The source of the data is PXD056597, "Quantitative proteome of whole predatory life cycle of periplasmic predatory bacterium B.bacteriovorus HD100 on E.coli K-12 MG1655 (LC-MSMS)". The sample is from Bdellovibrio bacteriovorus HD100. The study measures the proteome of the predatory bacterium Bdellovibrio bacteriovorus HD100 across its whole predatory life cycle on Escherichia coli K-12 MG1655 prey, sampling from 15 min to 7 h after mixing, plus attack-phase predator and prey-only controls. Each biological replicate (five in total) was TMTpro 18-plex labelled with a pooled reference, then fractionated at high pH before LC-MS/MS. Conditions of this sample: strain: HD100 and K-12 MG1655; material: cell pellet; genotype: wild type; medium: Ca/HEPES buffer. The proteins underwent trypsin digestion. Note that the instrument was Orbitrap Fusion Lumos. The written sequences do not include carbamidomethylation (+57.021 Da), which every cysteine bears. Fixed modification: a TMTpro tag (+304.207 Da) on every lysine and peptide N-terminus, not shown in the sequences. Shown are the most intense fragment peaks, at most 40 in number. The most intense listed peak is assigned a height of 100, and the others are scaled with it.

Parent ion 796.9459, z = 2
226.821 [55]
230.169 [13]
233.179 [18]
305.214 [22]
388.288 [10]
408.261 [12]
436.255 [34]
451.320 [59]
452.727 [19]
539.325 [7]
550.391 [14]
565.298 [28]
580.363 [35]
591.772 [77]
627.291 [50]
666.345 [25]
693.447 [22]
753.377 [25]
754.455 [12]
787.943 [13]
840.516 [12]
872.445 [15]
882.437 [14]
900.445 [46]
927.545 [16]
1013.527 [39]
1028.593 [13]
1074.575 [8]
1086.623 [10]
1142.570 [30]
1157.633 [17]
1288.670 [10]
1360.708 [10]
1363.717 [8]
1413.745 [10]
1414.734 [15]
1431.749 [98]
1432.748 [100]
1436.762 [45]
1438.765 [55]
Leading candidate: METSFIEK
Reliability: firm
Matched intensity: 43%
Bond coverage: 7 of 7
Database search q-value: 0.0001
Source protein: DUF366 domain-containing protein (Bd2230, Q6MKZ6)
Neutral mass: 1591.877 Da
Fragment assignments: 451.320 -> y1, 580.363 -> y2, 693.447 -> y3, 840.516 -> y4, 927.545 -> y5, 1028.593 -> y6, 1157.633 -> y7, 436.255 -> b1, 565.298 -> b2, 666.345 -> b3, 753.377 -> b4, 900.445 -> b5, 1013.527 -> b6, 1142.570 -> b7, 882.437 -> b5-H2O, 408.261 -> a1, 872.445 -> a5, 787.943 -> precursor-H2O^2+, 305.214 -> intact tag